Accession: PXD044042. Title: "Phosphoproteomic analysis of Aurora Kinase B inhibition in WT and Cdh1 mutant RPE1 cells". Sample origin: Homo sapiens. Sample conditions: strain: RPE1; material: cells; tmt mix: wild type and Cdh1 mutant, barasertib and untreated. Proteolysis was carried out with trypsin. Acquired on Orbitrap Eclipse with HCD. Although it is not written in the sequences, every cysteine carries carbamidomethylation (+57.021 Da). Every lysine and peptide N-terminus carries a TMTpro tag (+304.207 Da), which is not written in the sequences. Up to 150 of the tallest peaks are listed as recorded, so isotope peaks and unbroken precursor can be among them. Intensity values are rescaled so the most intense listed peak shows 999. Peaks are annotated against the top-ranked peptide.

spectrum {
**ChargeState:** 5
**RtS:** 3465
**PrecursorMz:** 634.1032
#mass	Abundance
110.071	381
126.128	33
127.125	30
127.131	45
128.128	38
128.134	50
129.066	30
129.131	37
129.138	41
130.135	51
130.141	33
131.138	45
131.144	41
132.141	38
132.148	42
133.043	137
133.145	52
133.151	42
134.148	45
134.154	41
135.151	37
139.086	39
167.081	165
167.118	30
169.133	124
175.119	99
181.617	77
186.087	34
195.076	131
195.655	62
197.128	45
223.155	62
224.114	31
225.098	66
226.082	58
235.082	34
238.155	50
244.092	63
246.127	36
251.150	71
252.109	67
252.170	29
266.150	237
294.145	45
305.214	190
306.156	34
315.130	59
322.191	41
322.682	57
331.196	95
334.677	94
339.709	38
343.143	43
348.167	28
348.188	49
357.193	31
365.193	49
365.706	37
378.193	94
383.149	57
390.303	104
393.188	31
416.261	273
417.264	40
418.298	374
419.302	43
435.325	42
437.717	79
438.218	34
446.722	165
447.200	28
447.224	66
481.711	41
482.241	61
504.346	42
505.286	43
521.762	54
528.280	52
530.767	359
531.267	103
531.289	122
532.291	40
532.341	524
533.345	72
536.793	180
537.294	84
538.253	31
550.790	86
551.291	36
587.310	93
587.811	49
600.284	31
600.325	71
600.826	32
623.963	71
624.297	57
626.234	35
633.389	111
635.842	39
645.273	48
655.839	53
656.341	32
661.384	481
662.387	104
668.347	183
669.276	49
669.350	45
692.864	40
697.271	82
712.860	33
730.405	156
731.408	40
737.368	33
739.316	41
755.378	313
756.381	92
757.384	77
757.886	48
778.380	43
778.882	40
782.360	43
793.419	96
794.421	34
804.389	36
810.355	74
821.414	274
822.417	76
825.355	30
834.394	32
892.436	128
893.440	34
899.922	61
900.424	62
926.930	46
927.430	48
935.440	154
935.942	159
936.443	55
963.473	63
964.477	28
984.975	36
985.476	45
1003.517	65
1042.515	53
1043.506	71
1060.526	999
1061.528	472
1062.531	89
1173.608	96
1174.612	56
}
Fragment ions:
  175.119 y1
  416.261 y3
  531.289 y4
  266.150 y4^2+
  668.347 y5
  334.677 y5^2+
  755.378 y6
  378.193 y6^2+
  892.436 y7
  446.722 y7^2+
  963.473 y8
  482.241 y8^2+
  1060.526 y9
  530.767 y9^2+
  1173.608 y10
  587.310 y10^2+
  655.839 y11^2+
  712.860 y12^2+
  778.380 y13^2+
  899.922 y15^2+
  600.284 y15^3+
  935.440 y16^2+
  623.963 y16^3+
  984.975 y17^2+
  418.298 b1
  532.341 b2
  661.384 b3
  821.414 b4
  737.368 y6-H2O
  437.717 y7-H2O^2+
  1042.515 y9-H2O
  1043.506 y9-NH3
  521.762 y9-H2O^2+
  834.394 y14-NH3^2+
  926.930 y16-NH3^2+
  804.389 b4-NH3
  1003.517 b6-H3PO4
  390.303 a1
  504.346 a2
  793.419 a4
  169.133 internal PV-CO
  186.087 internal AN
  197.128 internal PV
  223.155 internal HL-CO
  224.114 internal NH-CO
  225.098 internal HS
  226.082 internal NE-H2O
  244.092 internal NE
  251.150 internal HL
  252.109 internal NH
  306.156 internal PAH
  315.130 internal ANE
  365.193 internal NHL
  383.149 internal MNH
  393.188 internal PAHS
  645.273 internal PAHSHD
  110.071 immonium H
  133.043 immonium C(cam)
  305.214 intact tag
  126.128 reporter ion
  127.125 reporter ion
  127.131 reporter ion
  128.128 reporter ion
  128.134 reporter ion
  129.131 reporter ion
  129.138 reporter ion
  130.135 reporter ion
  130.141 reporter ion
  131.138 reporter ion
  131.144 reporter ion
  132.141 reporter ion
  132.148 reporter ion
  133.145 reporter ion
  133.151 reporter ion
  134.148 reporter ion
  134.154 reporter ion
  135.151 reporter ion
  417.264 y3 isotope
  419.302 b1 isotope
  438.218 y7-H2O^2+ isotope
  447.224 y7^2+ isotope
  531.267 y9^2+ isotope
  532.291 y4 isotope
  533.345 b2 isotope
  587.811 y10^2+ isotope
  624.297 y16^3+ isotope
  656.341 y11^2+ isotope
  662.387 b3 isotope
  669.350 y5 isotope
  756.381 y6 isotope
  757.384 y6 2nd isotope
  778.882 y13^2+ isotope
  794.421 a4 isotope
  822.417 b4 isotope
  893.440 y7 isotope
  900.424 y15^2+ isotope
  927.430 y16-NH3^2+ isotope
  935.942 y16^2+ isotope
  936.443 y16^2+ 2nd isotope
  964.477 y8 isotope
  985.476 y17^2+ isotope
  1061.528 y9 isotope
  1062.531 y9 2nd isotope
  1174.612 y10 isotope
Possible sequences:
1) LNECIS[Phospho]PVANEMNHLPAHSHDLQR, 0.99
PTMs: phosphorylation on S6; Theoretical neutral mass: 3165.4810 Da; Precursor mass error: -0.4 ppm; Explained intensity: 80%; Bond coverage: 19 of 23; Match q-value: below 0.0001; Protein match: Nuclear autoantigen Sp-100 (SP100, P23497); Protein's organism: Homo sapiens; Order not shown by the fragments: I5-P7, N10-E11, L22-Q23